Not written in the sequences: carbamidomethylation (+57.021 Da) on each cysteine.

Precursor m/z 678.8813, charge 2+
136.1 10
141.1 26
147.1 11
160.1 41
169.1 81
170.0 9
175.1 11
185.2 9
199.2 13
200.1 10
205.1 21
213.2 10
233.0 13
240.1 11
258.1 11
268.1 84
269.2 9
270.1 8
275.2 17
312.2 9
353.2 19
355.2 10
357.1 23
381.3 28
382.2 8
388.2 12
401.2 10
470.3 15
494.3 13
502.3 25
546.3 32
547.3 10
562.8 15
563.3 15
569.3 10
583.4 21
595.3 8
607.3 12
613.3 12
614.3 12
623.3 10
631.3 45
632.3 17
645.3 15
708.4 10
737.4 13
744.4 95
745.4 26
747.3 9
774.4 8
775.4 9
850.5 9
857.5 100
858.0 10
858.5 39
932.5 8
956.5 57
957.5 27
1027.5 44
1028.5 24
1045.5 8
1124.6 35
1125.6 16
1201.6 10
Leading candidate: MTPAVLIENLQK
Est. probability: 99%
PTMs: none
Formula: C60H105N15O18S
Calculated monoisotopic mass: 1355.7483 Da
Share of listed intensity explained: 47%
Bonds covered: 10 of 11
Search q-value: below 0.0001
Protein match: Daunorubicin resistance ABC transporter ATPase subunit (Tery_4160, Q10X58)
Residues: 1-12
Precursor neutral mass: 1355.748 Da
Order not fixed by the main ion series: M1-T2
Peaks accounted for: 147.1: y1; 205.1: a2; 233.0: b2; 258.1: y2-NH3; 275.2: y2; 312.2: b3-H2O; 388.2: y3; 401.2: b4; 502.3: y4; 562.8: y10^2; 595.3: b6-H2O; 631.3: y5; 632.3: y5+i; 708.4: b7-H2O; 744.4: y6; 745.4: y6+i; 857.5: y7; 956.5: y8; 957.5: y8+i; 1027.5: y9; 1028.5: y9+i; 1124.6: y10; 1125.6: y10+i

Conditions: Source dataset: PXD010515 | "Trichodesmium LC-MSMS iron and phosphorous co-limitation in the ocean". The sample was sourced from Trichodesmium erythraeum IMS101. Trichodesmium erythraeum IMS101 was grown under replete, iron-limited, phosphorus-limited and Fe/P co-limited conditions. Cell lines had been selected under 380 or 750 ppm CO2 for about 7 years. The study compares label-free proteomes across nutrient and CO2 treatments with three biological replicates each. Digestion protease: trypsin. Source instrument: Orbitrap Fusion. Fragments were measured at unit resolution, so match them within 0.5 m/z.